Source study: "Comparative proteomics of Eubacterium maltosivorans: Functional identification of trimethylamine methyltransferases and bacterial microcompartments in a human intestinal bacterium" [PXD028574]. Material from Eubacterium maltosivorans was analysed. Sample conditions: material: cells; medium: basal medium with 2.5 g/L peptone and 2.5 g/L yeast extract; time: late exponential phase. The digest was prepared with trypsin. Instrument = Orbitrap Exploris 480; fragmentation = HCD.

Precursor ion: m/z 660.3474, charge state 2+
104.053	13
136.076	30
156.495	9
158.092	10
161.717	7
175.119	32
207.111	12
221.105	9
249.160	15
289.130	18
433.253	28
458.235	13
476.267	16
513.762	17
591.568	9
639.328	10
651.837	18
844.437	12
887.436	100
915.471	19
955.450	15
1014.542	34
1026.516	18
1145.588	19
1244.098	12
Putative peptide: LYRPANEAVMR
Estimated probability: 0.99
PTMs: none
Theoretical neutral mass: 1318.6816 Da
Mass error: -1.0 ppm
Cleavages seen: 5 of 10
Protein: Large ribosomal subunit protein bL20 (rplT, A0A4P9C512)
Neutral mass: 1318.680 Da
Residues the ladder does not order: L1-R3, P4-E7
Peak identities: 175.12 [y1+]; 476.27 [y4+]; 887.44 [y8+]; 433.25 [b3+]; 844.44 [b7+]; 915.47 [b8+]; 458.24 [b8++]; 1014.54 [b9+]; 1145.59 [b10+]; 158.09 [y1-NH3+]; 289.13 [y2-NH3+]; 1026.52 [y9-NH3+]; 513.76 [y9-NH3++]; 249.16 [a2+]; 651.84 [precursor-NH3++]; 104.05 [imm M]; 136.08 [imm Y]